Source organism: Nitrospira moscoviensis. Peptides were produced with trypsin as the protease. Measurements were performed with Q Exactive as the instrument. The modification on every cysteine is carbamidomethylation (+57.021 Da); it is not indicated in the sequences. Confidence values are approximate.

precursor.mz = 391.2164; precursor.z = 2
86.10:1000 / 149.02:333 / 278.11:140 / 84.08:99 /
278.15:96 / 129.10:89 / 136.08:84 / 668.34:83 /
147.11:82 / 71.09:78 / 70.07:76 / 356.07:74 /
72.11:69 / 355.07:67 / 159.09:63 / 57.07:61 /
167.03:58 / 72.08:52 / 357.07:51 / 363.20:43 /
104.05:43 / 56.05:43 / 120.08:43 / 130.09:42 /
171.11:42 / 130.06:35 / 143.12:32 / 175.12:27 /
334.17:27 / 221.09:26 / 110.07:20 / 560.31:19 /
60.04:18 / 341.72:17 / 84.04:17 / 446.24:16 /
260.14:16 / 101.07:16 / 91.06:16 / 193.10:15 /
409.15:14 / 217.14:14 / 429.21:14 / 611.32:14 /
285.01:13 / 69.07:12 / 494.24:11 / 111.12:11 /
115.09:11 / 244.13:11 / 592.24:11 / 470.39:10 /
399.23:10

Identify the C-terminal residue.
Lysine, written K.

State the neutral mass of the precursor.
780.418 Da = 2 × (m/z − 1.00728).

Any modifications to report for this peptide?
No, there is none to report.

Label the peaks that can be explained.
86.10 imm(L/I), 278.11 internal-GGY, 84.08 imm(K-NH3), 278.15 y(2), 129.10 y(1)-H2O, 136.08 imm(Y), 668.34 y(6), 147.11 y(1), 104.05 imm(M), 130.09 y(1)-NH3, 171.11 b(2), 143.12 a(2), 334.17 internal-GYL, 221.09 internal-GY, 260.14 y(2)-H2O, 193.10 internal-GY-CO, 611.32 y(5)

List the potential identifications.
LGGYLMK 95%

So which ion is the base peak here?
The ion at m/z 86.10 is imm(L/I), corresponding to the immonium ion of leucine or isoleucine.

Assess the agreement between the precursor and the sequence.
Theoretical m/z = 391.2175, thus error = -2.7 ppm.

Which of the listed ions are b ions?
b2.